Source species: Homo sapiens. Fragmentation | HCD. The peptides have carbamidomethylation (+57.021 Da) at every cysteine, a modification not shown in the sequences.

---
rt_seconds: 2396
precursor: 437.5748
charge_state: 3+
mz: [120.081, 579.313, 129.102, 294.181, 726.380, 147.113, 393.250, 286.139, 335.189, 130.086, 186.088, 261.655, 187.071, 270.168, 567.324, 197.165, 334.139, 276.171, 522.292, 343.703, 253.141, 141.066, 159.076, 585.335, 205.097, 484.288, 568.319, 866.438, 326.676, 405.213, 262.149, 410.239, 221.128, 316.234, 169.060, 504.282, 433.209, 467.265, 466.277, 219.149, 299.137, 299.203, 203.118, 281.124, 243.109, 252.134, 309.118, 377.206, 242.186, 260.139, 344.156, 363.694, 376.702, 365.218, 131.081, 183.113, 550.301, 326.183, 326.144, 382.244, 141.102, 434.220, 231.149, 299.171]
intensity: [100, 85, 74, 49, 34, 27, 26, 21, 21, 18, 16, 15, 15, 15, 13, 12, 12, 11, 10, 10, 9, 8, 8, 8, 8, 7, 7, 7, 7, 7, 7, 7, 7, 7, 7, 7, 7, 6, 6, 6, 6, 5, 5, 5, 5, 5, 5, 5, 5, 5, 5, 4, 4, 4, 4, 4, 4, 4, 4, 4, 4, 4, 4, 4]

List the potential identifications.
KIGQGTFGEVFK (0.99)

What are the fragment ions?
imm. F 120.081
y5 579.313
y1-18 129.102
y2 294.181
y6 726.380
y1 147.113
y3 393.250
internal-GEV 286.139
y1-17 130.086
internal-GQ 186.088
internal-GE 187.071
b6-18 567.324
internal-FGE 334.139
y2-18 276.171
y4 522.292
internal-GT-18 141.066
internal-GT 159.076
b6 585.335
internal-FG 205.097
b5 484.288
y8-18 866.438
y7-18^2 405.213
b4-17 410.239
internal-GE-18 169.060
y4-18 504.282
internal-FGEV 433.209
b5-17 467.265
b5-18 466.277
internal-GQG 243.109
b2 242.186
internal-GQGT 344.156
y6^2 363.694
internal-GT-28 131.081
b3-18^2 141.102
y8-17^2 434.220
internal-IGQ 299.171